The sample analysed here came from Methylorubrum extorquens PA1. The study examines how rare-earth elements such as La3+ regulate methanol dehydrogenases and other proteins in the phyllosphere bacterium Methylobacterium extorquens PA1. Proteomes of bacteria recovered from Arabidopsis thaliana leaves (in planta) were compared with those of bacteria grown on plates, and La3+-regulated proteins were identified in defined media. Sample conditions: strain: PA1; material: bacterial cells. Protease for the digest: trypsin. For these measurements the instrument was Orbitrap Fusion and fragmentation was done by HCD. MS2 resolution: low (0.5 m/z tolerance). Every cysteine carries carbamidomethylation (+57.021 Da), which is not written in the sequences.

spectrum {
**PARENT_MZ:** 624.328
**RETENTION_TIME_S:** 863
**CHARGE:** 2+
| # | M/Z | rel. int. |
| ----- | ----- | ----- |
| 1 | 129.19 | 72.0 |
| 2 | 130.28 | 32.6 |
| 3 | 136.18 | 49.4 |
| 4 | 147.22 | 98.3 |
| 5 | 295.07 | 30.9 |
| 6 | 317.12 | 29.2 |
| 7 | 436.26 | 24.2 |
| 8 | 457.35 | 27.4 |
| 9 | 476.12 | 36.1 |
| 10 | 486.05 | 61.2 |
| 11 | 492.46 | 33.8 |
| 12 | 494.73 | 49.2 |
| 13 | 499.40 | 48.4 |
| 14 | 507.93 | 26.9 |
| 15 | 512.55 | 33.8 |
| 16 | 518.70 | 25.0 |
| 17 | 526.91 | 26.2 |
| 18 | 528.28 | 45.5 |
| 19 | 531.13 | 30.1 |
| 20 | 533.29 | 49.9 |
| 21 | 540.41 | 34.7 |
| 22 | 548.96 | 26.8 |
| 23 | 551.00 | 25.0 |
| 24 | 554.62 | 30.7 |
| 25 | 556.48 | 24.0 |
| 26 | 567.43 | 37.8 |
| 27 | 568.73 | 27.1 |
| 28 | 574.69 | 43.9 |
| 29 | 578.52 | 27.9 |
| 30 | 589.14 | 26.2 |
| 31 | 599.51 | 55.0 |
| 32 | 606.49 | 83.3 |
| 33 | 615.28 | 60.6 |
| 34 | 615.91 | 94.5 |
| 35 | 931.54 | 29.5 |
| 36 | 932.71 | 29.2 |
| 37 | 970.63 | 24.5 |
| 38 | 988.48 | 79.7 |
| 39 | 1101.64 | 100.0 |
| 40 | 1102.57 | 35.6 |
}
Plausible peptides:
1. GGYGSRAPGQGLK | 99%
PTMs: none; Formula: C53H86N18O17; Monoisotopic mass: 1246.6418 Da; Cleavages seen: 7 of 12; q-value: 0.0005; Protein match: Carbamoyl phosphate synthase small chain (carA, A0AAX3WGI1); Location: 213-225; Protein's organism: Methylorubrum extorquens; Measured neutral mass: 1246.641 Da; Order not fixed by the main ion series: G4-R6, P8-Q10
Interpreted peaks: y1 147.22, y6 599.51, y10 970.63, y10^2 486.05, y11^2 567.43, b6 578.52, b10 931.54, b11 988.48, b12 1101.64, y1-18 129.19, b4-18 or y3 317.12, y9^2 or b10-18^2 457.35, precursor-18^2 615.28, immonium Y 136.18, b12 isotope 1102.57